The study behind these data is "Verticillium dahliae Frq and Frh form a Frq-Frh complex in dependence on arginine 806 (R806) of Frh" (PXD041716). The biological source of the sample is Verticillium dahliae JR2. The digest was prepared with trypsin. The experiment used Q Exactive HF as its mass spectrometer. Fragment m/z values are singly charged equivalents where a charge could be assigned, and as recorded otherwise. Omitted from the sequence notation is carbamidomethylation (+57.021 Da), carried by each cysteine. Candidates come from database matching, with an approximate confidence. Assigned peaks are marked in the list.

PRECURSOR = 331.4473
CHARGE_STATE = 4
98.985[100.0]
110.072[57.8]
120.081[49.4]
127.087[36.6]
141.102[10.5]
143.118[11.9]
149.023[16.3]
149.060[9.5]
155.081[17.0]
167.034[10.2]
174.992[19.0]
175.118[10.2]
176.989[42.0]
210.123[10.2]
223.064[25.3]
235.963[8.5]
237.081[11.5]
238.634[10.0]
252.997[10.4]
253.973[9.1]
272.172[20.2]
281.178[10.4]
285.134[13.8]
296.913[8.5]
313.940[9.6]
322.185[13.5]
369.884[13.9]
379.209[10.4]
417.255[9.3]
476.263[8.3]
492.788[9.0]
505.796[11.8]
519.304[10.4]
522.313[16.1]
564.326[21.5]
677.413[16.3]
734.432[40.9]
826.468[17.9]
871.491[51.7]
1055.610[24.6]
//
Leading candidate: no reliable match
Precursor neutral mass: 1321.760 Da